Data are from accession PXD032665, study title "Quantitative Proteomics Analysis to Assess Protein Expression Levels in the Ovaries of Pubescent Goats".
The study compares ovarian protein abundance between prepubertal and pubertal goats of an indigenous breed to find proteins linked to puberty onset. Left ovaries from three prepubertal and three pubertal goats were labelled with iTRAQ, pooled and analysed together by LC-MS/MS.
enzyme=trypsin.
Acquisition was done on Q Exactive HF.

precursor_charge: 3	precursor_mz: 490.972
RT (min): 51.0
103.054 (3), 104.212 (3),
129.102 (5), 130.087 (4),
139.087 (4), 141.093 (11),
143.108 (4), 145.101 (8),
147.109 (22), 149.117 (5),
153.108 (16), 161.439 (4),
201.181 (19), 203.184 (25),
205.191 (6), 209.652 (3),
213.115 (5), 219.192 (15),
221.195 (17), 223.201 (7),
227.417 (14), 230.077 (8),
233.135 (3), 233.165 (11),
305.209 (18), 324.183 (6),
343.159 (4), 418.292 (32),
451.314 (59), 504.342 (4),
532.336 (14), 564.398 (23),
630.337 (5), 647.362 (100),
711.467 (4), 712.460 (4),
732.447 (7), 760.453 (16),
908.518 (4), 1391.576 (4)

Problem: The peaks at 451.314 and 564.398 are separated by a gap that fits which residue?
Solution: The gap equals 113.084 and corresponds to leucine or isoleucine (L/I), which has a residue mass of 113.084.

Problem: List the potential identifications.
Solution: [iTRAQ8plex]-LNDLFLK[iTRAQ8plex] 99%

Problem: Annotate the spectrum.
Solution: 230.077 (internal ND), 305.209 (tag ion), 343.159 (internal NDL), 418.292 (b1), 451.314 (y1), 504.342 (a2), 532.336 (b2), 564.398 (y2), 630.337 (b3-NH3), 647.362 (b3), 711.467 (y3)

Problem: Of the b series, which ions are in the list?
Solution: b1, b2 and b3.